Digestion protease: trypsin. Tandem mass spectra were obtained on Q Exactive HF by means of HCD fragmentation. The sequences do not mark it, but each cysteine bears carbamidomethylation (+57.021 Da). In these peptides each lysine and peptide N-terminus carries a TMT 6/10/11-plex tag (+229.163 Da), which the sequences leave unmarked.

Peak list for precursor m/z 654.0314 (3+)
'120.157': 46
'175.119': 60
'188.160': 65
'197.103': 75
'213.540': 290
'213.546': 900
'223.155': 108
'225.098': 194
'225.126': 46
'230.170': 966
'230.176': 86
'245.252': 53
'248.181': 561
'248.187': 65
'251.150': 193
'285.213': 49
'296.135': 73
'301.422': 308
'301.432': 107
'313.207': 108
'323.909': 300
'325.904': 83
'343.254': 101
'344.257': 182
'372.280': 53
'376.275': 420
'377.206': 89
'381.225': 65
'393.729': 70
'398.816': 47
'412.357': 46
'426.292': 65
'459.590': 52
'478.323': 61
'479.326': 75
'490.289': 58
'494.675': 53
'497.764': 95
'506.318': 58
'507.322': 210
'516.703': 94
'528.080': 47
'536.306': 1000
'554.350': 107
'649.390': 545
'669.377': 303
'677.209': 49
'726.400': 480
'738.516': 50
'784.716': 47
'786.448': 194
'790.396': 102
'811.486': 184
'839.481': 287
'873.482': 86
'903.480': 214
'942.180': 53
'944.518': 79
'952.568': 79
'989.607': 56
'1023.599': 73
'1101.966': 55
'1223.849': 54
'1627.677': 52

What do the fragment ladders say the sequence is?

A neutral mass of 1959.072 Da follows from the precursor at m/z 654.0314 with charge 3+.

The y-ion series, read from the C-terminus, with a start of 19.018 (water plus a proton):
y1 376.275: +357.257 = K(+229.16)
y2 536.306: +160.031 = C(+57.02)
y3 649.390: +113.084 = L/I
y4 786.448: +137.058 = H
y5 873.482: +87.034 = S
y6 944.518: +71.036 = A
Delta (MH+ - last y): 1015.56 = a gap that this step does not resolve

Start at 1.007 (a proton) and follow the b series from the N-terminus:
b1 377.206: +376.199 = M(+15.99) with the terminal +229.16
b2 490.289: +113.083 = L/I
b? 790.396: +300.107 = a gap, perhaps H + Y, or N + W
b? 903.480: +113.084 = L/I

Given the precursor mass, the b ion at 903.480 and the y ion at 944.518 break bonds that are 113.09 apart: L/I

That gives M(ox)L[300.107 Da]LLASHLCK; these steps do not settle the rest. Each L may be isoleucine.

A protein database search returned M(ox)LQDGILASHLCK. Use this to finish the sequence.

QDG accounts for the 300.107 gap (calc. 300.107).
The whole peptide comes to 1959.069 Da, against 1959.072 measured.

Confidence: very strong, 99%
Assignments: 230.170 (cleaved tag) | 296.135 (internal ASH) | 376.275 (y1) | 377.206 (b1) | 393.729 (y4++) | 426.292 (b2-CH4SO) | 490.289 (b2) | 536.306 (y2) | 554.350 (b3-CH4SO) | 649.390 (y3) | 669.377 (b4-CH4SO) | 726.400 (b5-CH4SO) | 786.448 (y4) | 790.396 (b5) | 839.481 (b6-CH4SO) | 873.482 (y5) | 903.480 (b6) | 944.518 (y6) | 952.568 (b7-CH4SO) | 1023.599 (b8-CH4SO)